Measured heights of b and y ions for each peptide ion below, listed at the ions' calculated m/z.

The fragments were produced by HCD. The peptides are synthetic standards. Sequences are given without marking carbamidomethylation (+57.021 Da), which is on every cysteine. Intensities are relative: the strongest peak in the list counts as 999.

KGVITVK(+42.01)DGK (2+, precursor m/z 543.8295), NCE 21
147.113 70 y1
186.124 110 b2
204.134 999 y2
285.192 130 b3
319.161 130 y3
398.276 210 b4
489.267 110 y4
499.324 50 b5
588.335 90 y5
598.392 100 b6
689.383 250 y6
768.498 90 b7
802.467 200 y7
883.525 649 b8
901.535 70 y8
940.546 60 b9
958.557 579 y9

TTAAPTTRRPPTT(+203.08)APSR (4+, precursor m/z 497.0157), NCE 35
203.103 110 b2
515.264 40 y8²⁺
527.294 659 b10²⁺
547.629 180 y13³⁺
571.308 220 y14³⁺
594.987 999 y15³⁺
628.669 370 y16³⁺
734.368 30 y5
800.426 20 b8
813.926 10 b14²⁺
820.939 10 y13²⁺
1029.521 40 y8

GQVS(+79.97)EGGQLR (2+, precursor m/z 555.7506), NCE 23
175.119 160 y1
186.087 999 b2
285.156 400 b3
288.203 100 y2
416.262 50 y3
452.154 20 b4
463.211 529 y8²⁺
473.283 100 y4
527.240 80 y9²⁺
530.305 609 y5
581.197 50 b5
659.347 200 y6
826.345 869 y7
925.414 529 y8
936.382 30 b9

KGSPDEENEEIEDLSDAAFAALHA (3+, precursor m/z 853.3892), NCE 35
186.124 40 b2
227.114 999 y2
273.156 120 b3
340.198 270 y3
411.235 280 y4
429.185 20 b8²⁺
482.272 290 y5
485.235 60 b5
493.707 120 b9²⁺
558.228 280 b10²⁺
614.278 110 b6
614.770 110 b11²⁺
629.341 330 y6
679.291 80 b12²⁺
700.378 270 y7
736.805 120 b13²⁺
743.321 180 b7
771.415 190 y8
793.347 30 b14²⁺
836.863 40 b15²⁺
857.364 130 b8
886.442 240 y9
973.474 380 y10
986.406 290 b9
1086.558 70 y11
1115.449 749 b10
1201.585 100 y12
1228.533 150 b11
1330.627 60 y13
1357.575 60 b12
1472.602 80 b13